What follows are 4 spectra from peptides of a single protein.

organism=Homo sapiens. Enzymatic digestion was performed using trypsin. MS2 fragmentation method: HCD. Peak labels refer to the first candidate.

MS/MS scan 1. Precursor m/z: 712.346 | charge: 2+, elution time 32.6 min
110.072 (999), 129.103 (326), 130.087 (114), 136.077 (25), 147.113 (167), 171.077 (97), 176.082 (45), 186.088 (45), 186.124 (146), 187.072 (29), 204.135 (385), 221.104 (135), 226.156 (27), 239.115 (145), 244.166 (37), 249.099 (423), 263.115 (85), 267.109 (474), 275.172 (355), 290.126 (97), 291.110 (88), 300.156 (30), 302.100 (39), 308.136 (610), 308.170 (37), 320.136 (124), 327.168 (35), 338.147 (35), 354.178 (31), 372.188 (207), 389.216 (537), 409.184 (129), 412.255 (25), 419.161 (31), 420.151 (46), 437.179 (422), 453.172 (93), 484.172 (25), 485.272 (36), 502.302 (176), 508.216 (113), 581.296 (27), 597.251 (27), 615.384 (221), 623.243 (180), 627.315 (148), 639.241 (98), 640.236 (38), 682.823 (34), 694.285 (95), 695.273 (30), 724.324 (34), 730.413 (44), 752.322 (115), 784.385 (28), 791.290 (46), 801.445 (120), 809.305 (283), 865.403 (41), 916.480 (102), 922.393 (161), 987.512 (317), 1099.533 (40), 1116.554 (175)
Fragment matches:
y1 +K 147.113
y2 +G 204.135
y3 +A 275.172
y4 +N 389.216
y5 +I 502.302
y6 +L 615.384
y7 +D 730.413
y8 +A 801.445
y9 +D 916.480
y10 +A 987.512
y11 +E 1116.554
y12²⁺ +H 627.315
b1 +(+42.01)-Q 171.077
b2 +H 308.136
b3 +E 437.179
b4 +A 508.216
b5 +D 623.243
b6 +A 694.285
b7 +D 809.305
b8 +L 922.393
y1-H2O 129.103
y1-NH3 130.087
y2-H2O 186.124
y4-NH3 372.188
y5-NH3 485.272
y11-NH3 1099.533
b2-H2O 290.126
b2-NH3 291.110
b3-NH3 420.151
b7-H2O 791.290
a3 409.184
int(NA) 186.088
int(AD) 187.072
int(HE-CO) 239.115
int(HE-H2O) 249.099
int(HE) 267.109
int(ADL) 300.156
int(DAD) 302.100
int(HEA-H2O) 320.136
int(HEA) 338.147
int(LINA) 412.255
int(HEAD) 453.172
Imm-H 110.072
Proposed peptide: (+42.01)-QHEADADLINAGK [0.99]

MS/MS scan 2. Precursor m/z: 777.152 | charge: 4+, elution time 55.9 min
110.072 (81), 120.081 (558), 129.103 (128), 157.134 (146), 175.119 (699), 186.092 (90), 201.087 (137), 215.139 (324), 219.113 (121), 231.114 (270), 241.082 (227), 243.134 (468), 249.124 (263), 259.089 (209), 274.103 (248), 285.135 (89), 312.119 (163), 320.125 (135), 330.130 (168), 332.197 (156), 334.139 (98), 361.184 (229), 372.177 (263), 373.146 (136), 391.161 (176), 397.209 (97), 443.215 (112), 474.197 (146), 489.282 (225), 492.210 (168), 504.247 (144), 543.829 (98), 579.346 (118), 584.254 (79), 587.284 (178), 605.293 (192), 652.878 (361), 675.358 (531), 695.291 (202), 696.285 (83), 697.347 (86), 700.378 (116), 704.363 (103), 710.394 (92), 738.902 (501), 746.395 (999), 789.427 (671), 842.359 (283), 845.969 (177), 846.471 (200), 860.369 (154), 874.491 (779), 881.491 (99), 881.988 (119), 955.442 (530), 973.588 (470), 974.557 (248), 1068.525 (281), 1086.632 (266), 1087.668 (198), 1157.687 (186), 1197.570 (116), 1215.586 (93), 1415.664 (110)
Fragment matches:
y1 +R 175.119
y3 +AD 361.184
y4 +K 489.282
y5 +W 675.358
y6 +A 746.395
y7 +K 874.491
y9 +LV 1086.632
y9²⁺ 543.829
y10 +A 1157.687
y10²⁺ 579.346
y11²⁺ +F 652.878
y12²⁺ +D 710.394
y13²⁺ +G 738.902
y14²⁺ +T 789.427
y15²⁺ +I 845.969
y16²⁺ +A 881.491
b3 +EFN 391.161
b7 860.369
b10 +ILE 1215.586
b12 +EA 1415.664
b6-H2O 695.291
b7-H2O 842.359
b8-H2O 955.442
b9-H2O 1068.525
b10-H2O 1197.570
a2 249.124
int(EA) 201.087
int(IT) 215.139
int(FA) 219.113
int(LE) 243.134
int(TGD) 274.103
int(HF) 285.135
int(EEA-H2O) 312.119
int(GDF) 320.125
int(EEA) 330.130
int(FAL) 332.197
int(DFA) 334.139
int(LEE) 372.177
int(LEEA) 443.215
Imm-H 110.072
Imm-F 120.081
y15²⁺ 13C 846.471
y16²⁺ 13C 881.988
Proposed peptide: EFNGQHFILEEAITGDFALVKAWKADR [0.99]

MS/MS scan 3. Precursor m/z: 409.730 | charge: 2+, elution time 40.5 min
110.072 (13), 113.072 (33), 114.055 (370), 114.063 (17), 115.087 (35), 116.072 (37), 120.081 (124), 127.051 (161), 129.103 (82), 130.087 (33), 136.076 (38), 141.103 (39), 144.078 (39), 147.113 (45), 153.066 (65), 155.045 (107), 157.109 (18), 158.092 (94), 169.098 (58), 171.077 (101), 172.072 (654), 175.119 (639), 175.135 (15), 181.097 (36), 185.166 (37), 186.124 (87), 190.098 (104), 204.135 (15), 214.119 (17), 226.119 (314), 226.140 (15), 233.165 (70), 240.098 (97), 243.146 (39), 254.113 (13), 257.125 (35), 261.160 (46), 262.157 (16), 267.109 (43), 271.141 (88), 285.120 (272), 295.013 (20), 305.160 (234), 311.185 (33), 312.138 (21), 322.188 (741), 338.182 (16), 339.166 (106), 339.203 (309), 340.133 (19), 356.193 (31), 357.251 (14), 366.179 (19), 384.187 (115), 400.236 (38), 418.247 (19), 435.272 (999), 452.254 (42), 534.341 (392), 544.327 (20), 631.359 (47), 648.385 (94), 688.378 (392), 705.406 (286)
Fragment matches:
y1 +R 175.119
y2 +F 322.188
y3 +I 435.272
y4 +V 534.341
y5 +N 648.385
y6 +G 705.406
b1 +(+42.01)-A 114.055
b2 +G 171.077
b3 +N 285.120
b4 +V 384.187
y1-H2O 157.109
y1-NH3 158.092
y2-NH3 305.160
y3-NH3 418.247
y5-NH3 631.359
y6-NH3 688.378
b2-H2O 153.066
b3-H2O 267.109
b4-H2O 366.179
a3 257.125
a4 356.193
int(GN-CO) 144.078
int(GN) 172.072
int(NV-CO) 186.124
int(NV) 214.119
int(IF-CO) 233.165
int(IF) 261.160
int(GNV) 271.141
Imm-F 120.081
Proposed peptide: (+42.01)-AGNVIFR [0.99]

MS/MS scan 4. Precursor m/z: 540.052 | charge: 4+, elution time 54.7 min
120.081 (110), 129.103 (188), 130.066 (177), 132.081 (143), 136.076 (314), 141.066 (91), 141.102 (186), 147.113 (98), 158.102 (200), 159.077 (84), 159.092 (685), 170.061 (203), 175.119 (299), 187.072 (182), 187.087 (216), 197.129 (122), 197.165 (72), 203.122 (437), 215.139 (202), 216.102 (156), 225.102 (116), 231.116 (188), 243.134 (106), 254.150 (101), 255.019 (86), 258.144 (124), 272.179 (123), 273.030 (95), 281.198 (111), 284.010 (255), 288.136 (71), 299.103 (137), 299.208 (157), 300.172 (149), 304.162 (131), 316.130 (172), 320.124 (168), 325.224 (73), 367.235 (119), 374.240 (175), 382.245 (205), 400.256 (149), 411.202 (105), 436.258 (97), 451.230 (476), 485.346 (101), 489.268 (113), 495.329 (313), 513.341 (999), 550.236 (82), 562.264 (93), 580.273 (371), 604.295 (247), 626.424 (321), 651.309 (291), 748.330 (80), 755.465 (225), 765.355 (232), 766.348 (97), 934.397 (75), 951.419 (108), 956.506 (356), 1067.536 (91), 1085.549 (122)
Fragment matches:
y1 +K 147.113
y3 +VQ 374.240
y4 +D 489.268
y5 +D 604.295
b3 +KGL 299.208
b4 +T 400.256
b5 +L 513.341
b6 +I 626.424
b7 +E 755.465
y1-H2O 129.103
y2-NH3 258.144
y9-H2O 956.506
y10-H2O 1085.549
b3-H2O 281.198
b3-H2O²⁺ 141.102
b4-H2O 382.245
b5-H2O 495.329
a5 485.346
Imm-W 159.092
Proposed peptide: KGLTLIELWEGLTVDDVQK [0.99]

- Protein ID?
  Succinyl-CoA:3-ketoacid coenzyme A transferase 1, mitochondrial (OXCT1, P55809).

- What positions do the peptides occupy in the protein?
  EFNGQHFILEEAITGDFALVKAWKADR (191-217), AGNVIFR (218-224), QHEADADLINAGK (356-368), KGLTLIELWEGLTVDDVQK (482-500).

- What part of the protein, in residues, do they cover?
  Residues covered: 66; residues in the protein: 520; coverage: 13%.